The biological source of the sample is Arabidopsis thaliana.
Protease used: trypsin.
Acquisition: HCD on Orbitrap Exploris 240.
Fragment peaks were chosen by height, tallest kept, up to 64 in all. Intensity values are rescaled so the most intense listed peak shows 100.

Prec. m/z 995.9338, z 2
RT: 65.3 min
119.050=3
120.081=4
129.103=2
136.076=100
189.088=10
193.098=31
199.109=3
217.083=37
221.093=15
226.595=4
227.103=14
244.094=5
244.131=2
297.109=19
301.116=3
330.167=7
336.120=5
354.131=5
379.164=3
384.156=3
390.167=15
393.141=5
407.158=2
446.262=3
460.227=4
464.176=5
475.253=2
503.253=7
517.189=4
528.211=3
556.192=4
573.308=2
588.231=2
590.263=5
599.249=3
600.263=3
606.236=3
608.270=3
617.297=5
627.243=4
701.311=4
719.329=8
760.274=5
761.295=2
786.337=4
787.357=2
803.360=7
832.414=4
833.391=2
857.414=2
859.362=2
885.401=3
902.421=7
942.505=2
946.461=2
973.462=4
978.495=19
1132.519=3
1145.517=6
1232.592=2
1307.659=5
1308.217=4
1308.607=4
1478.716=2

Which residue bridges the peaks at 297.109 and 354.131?
A difference of 57.022 is observed; it matches glycine (G), residue mass 57.021.

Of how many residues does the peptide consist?
Length: 18 residues.

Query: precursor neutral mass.
The calculation (m/z − 1.00728) × 2 returns 1989.853 Da.

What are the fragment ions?
136.076: Y immonium, 189.088: a2, 193.098: int YG-28, 199.109: int PE-28, 217.083: b2, 221.093: int YG, 227.103: int PE, 244.094: int AGD, 297.109: y2, 301.116: int NGE, 330.167: b3, 336.120: y3-18, 354.131: y3, 384.156: int YGY, 390.167: int PEY, 393.141: int GDYG, 407.158: int AGDY, 503.253: int IPEY, 517.189: y4, 617.297: int PEYLN, 701.311: b6-18, 719.329: b6, 760.274: y7, 832.414: b7, 859.362: y8, 946.461: b8, 1132.519: b10

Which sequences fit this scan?
1) SEIPEYLNGEVAGDYGYD [99%]